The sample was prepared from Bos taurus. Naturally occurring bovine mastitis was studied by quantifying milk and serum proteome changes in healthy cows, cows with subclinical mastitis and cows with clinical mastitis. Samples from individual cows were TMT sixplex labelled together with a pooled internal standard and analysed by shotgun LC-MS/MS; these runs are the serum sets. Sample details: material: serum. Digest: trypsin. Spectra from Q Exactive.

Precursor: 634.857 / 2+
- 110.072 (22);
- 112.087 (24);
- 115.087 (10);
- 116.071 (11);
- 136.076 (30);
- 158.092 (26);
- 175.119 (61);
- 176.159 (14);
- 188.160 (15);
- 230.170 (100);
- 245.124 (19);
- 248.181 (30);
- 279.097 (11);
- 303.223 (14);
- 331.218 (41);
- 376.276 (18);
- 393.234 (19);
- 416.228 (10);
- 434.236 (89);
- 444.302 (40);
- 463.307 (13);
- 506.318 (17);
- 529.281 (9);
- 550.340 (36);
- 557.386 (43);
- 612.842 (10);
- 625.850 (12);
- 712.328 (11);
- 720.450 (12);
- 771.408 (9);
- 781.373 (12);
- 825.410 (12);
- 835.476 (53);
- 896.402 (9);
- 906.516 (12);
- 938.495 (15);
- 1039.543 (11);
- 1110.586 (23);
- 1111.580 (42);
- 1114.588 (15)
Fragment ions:
- y1 +R, 175.12
- y4 +ATS, 434.24
- y6 +YD, 712.33
- y7 +I, 825.41
- y8 +L, 938.50
- b1 +(+229.16)-T, 331.22
- b2 +L, 444.30
- b3 +I, 557.39
- b4 +Y, 720.45
- b5 +D, 835.48
- b6 +A, 906.52
- y1-NH3, 158.09
- y2-NH3, 245.12
- y4-H2O, 416.23
- a1, 303.22
- precursor-H2O++, 625.85
- internal YD, 279.10
- immonium R-NH3, 112.09
- immonium Y, 136.08
- intact tag, 230.17
Proposed peptide: (+229.16)-TLIYDATSR
How sure: low
Other candidates: (+229.16)-TLIYADTSR - very low
The peaks leave doubt about the order of one residue pair.